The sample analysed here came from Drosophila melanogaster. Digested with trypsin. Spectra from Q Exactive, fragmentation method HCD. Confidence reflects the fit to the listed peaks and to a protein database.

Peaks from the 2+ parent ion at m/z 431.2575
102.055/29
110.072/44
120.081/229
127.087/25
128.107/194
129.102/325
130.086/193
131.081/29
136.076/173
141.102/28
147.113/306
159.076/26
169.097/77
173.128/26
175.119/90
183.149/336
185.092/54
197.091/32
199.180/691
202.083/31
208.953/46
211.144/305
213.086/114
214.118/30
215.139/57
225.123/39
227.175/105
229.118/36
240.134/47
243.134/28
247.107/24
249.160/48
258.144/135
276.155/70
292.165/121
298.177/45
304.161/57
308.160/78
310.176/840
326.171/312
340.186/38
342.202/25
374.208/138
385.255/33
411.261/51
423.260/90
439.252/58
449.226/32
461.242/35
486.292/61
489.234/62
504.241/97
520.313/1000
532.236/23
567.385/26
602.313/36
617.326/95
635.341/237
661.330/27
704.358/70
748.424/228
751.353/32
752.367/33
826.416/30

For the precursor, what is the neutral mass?
A neutral mass of 860.500 Da follows from (m/z − 1.00728) × 2.

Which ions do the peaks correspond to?
| m/z | ion |
|---|---|
| 147.113 | y1 +K |
| 310.176 | y2 +Y |
| 423.260 | y3 +I |
| 520.313 | y4 +P |
| 635.341 | y5 +D |
| 748.424 | y6 +L |
| 227.175 | b2 +IL |
| 342.202 | b3 +D |
| 439.252 | b4 +P |
| 129.102 | y1-H2O |
| 130.086 | y1-NH3 |
| 292.165 | y2-H2O |
| 617.326 | y5-H2O |
| 199.180 | a2 |
| 411.261 | a4 |
| 183.149 | int(PI-CO) |
| 185.092 | int(DP-CO) |
| 211.144 | int(PI) |
| 213.086 | int(DP) |
| 229.118 | int(LD) |
| 326.171 | int(LDP) |
| 374.208 | int(PIY) |
| 489.234 | int(DPIY) |
| 136.076 | imm Y |

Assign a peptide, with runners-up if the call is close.
ILDPIYK - 99%

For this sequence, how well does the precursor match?
A theoretical m/z of 431.2577 puts the error at -0.4 ppm.